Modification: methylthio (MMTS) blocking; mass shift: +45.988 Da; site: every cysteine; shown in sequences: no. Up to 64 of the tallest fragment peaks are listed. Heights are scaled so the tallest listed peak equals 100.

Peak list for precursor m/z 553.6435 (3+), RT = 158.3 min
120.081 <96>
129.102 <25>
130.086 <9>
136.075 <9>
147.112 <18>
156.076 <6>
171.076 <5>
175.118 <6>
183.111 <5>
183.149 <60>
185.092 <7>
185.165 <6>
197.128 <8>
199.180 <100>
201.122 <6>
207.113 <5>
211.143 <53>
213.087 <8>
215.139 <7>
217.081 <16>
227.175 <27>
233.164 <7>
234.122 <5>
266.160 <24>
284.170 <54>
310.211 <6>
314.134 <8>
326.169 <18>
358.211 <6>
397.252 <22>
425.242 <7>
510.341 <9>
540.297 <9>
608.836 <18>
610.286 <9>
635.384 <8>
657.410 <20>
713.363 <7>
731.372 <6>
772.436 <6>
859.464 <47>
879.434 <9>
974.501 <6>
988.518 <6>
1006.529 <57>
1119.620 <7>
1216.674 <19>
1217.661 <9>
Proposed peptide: ILTDPLFSDFLIHK
Conf.: secure, 99%
Could also be: n/a
Mods: none
Chemical formula: C80H123N17O21
Backbone bonds with an ion: 11 of 13
Protein's organism: Saccharomyces cerevisiae
Precursor neutral mass: 1657.909 Da
Order not shown by the fragments: T3-D4
Ion assignments:
  199.180 a2+
  120.081 imm(F)
  183.149 PL-CO internal
  1006.529 y8+
  284.170 y2+
  211.143 PL internal
  859.464 y7+
  227.175 b2+
  129.102 y1-H2O+
  266.160 y2-H2O+
  397.252 y3+
  657.410 y5+
  1216.674 y10+
  147.112 y1+
  326.169 DPL internal
  608.836 y10++
  217.081 TD internal
  510.341 y4+
  130.086 y1-NH3+
  540.297 b5+
  213.087 DP internal
  197.128 LT-H2O internal
  635.384 b6-H2O+
  314.134 TDP internal
  185.092 DP-CO internal
  215.139 LT internal
  425.242 b4-H2O+
  1119.620 y9+
  772.436 y6+
  988.518 y8-H2O+
  310.211 b3-H2O+
  358.211 PLF internal

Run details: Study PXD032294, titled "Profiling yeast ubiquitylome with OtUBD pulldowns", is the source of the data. The sample was sourced from Saccharomyces cerevisiae. Sample conditions: material: whole cell lysate, affinity pulldown eluate; medium: YPD; time: mid-exponential phase. The digestion used trypsin. The experiment used Q Exactive as its mass spectrometer.